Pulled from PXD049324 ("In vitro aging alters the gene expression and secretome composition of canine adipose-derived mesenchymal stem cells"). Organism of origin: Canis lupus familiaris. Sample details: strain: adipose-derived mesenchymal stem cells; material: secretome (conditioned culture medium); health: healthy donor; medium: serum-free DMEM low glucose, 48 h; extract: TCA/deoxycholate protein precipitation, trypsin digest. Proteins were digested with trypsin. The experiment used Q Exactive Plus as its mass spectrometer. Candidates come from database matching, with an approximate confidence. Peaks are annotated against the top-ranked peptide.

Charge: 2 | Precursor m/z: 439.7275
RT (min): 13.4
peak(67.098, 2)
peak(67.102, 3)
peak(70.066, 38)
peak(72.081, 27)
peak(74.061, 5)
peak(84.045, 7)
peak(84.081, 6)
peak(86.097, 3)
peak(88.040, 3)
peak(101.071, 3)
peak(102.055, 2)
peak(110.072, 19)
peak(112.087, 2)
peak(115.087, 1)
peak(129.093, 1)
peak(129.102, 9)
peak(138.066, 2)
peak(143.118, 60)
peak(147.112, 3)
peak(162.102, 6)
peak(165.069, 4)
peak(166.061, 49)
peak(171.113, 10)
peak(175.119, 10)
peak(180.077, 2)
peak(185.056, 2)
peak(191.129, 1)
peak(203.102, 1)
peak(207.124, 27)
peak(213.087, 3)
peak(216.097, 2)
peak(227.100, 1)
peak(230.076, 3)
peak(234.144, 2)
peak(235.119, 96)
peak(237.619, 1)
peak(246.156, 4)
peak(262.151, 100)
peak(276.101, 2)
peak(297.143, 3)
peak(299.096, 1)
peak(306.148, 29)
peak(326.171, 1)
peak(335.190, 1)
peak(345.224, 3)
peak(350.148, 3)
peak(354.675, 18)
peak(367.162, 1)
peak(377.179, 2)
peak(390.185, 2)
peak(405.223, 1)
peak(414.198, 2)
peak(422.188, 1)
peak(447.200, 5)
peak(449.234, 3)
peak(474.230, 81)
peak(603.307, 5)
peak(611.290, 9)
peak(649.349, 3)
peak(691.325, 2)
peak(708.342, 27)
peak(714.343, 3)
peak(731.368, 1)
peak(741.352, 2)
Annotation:
y1: 175.119
y2: 262.151
y3: 377.179
y4: 474.230
y4++: 237.619
y5: 611.290
y5++: 306.148
y6: 708.342
y6++: 354.675
b2: 171.113
b4: 405.223
y5-H2O++: 297.143
a2: 143.118
internal-PH-CO: 207.124
internal-PD: 213.087
internal-PH: 235.119
internal-HPD: 350.148
internal-PHPD: 447.200
immonium P: 70.066
immonium V: 72.081
immonium D: 88.040
immonium H: 110.072
immonium R-NH3: 112.087
Suggested sequence: AVPHPDSR (confidence 0.99)
Precursor error: -0.2 ppm; Cleavages seen: 6 of 7; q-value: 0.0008; Measured neutral mass: 877.440 Da